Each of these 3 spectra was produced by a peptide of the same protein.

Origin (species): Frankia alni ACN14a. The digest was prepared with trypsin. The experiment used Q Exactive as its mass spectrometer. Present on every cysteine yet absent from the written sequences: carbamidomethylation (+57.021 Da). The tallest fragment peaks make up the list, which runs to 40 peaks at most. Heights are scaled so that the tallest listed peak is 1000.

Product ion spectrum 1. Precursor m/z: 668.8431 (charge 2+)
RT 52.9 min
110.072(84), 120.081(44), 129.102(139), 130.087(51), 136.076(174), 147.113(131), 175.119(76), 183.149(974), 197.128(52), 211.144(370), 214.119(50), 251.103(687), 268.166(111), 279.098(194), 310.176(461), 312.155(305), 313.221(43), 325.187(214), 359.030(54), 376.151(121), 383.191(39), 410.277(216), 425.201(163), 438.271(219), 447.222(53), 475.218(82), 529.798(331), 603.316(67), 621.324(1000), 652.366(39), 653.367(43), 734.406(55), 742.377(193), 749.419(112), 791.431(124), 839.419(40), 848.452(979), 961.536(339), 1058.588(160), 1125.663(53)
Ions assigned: 147.11 = y1 | 310.18 = y2 | 425.20 = y3 | 621.32 = y5 | 734.41 = y6 | 791.43 = y7 | 848.45 = y8 | 961.54 = y9 | 1058.59 = y10 | 529.80 = y10 2+ | 279.10 = b2 | 376.15 = b3 | 129.10 = y1-H2O | 130.09 = y1-NH3 | 603.32 = y5-H2O | 251.10 = a2 | 183.15 = PL-CO internal | 197.13 = PV internal | 211.14 = PL internal | 268.17 = PLG internal | 312.16 = PVD internal | 325.19 = PLGG internal | 438.27 = PLGGI internal | 475.22 = PVDY internal | 136.08 = Imm-Y
Best hit: DYPLGGIPVDYK
Conf.: high
Other possibilities: none

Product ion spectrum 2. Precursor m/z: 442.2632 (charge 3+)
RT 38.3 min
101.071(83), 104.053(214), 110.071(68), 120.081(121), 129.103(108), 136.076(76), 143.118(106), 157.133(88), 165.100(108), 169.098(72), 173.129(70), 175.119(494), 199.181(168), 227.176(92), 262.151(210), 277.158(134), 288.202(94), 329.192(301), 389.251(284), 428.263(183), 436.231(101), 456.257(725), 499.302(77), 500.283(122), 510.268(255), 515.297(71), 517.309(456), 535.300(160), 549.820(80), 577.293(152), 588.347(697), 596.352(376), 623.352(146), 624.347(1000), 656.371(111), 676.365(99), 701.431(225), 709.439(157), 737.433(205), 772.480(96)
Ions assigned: 175.12 = y1 | 288.20 = y2 | 389.25 = y3 | 517.31 = y4 | 588.35 = y5 | 701.43 = y6 | 456.26 = b4 | 277.16 = b5 2+ | 624.35 = b6 | 737.43 = b7 | 499.30 = y4-H2O | 500.28 = y4-NH3 | 535.30 = b5-H2O | 428.26 = a4 | 596.35 = a6 | 709.44 = a7 | 169.10 = PA internal | 101.07 = Imm-Q
Best hit: REGLPALAQTLR
Conf.: high
Other possibilities: none

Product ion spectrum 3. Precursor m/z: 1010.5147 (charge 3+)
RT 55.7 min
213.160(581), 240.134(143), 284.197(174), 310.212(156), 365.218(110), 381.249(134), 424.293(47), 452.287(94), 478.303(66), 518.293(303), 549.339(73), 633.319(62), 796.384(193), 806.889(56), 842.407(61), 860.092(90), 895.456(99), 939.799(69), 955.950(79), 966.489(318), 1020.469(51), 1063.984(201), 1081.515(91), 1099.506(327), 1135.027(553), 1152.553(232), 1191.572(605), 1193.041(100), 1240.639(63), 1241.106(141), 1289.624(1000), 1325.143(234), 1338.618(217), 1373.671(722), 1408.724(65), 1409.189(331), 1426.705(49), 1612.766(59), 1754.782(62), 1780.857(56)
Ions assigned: 518.29 = y4 | 633.32 = y5 | 796.38 = y6 | 895.46 = y7 | 966.49 = y8 | 1081.52 = y9 | 1152.55 = y10 | 1338.62 = y12 | 1754.78 = y16 | 955.95 = y17 2+ | 1020.47 = y18 2+ | 1063.98 = y19 2+ | 1099.51 = y20 2+ | 1135.03 = y21 2+ | 1191.57 = y22 2+ | 1241.11 = y23 2+ | 1289.62 = y24 2+ | 1325.14 = y25 2+ | 1373.67 = y26 2+ | 1409.19 = y27 2+ | 939.80 = y27 3+ | 213.16 = b2 | 284.20 = b3 | 381.25 = b4 | 452.29 = b5 | 549.34 = b6 | 424.29 = a5 | 240.13 = APA internal | 310.21 = PVL internal | 365.22 = PAPV internal | 478.30 = PAPVL internal
Best hit: LVAPAPVLAASERPFGDADADAVYDTLER
Conf.: high
Other possibilities: none

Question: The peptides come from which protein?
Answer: NADH-quinone oxidoreductase subunit C (nuoC, Q0RRW6).

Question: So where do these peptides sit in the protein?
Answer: LVAPAPVLAASERPFGDADADAVYDTLER (58-86), REGLPALAQTLR (111-122), DYPLGGIPVDYK (225-236).

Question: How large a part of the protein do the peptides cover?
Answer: Coverage 21% (53/250 residues).